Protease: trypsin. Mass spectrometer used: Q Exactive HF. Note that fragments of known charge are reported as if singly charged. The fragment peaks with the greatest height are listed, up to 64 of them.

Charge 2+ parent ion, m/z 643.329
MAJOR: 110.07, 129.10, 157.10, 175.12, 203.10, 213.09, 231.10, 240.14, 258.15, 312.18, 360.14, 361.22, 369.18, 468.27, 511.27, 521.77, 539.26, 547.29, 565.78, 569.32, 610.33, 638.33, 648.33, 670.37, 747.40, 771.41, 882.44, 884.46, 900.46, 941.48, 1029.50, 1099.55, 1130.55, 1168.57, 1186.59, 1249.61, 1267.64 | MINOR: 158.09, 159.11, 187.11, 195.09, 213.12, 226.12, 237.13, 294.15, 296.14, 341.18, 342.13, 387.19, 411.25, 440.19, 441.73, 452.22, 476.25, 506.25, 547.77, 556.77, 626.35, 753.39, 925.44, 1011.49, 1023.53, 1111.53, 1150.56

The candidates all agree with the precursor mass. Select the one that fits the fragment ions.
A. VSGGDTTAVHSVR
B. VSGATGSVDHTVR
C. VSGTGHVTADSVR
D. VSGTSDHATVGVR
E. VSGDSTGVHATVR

Candidate C. The counts of b and y ions that match are 8 for A, 6 for B, 16 for C, 7 for D and 6 for E.

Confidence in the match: 99%
Peak identities:
m/z 175.12: y1
m/z 361.22: y3
m/z 476.25: y4
m/z 547.29: y5
m/z 648.33: y6
m/z 747.40: y7
m/z 884.46: y8
m/z 941.48: y9
m/z 521.77: y10^2
m/z 1099.55: y11
m/z 1186.59: y12
m/z 187.11: b2
m/z 539.26: b6
m/z 638.33: b7
m/z 925.44: b10
m/z 1111.53: b12
m/z 158.09: y1-NH3
m/z 1168.57: y12-H2O
m/z 226.12: b3-H2O
m/z 159.11: a2
m/z 511.27: a6
m/z 610.33: a7
m/z 195.09: int(GH)
m/z 237.13: int(HV)
m/z 294.15: int(GHV)
m/z 296.14: int(TGH)
m/z 387.19: int(VTAD)
m/z 110.07: imm(H)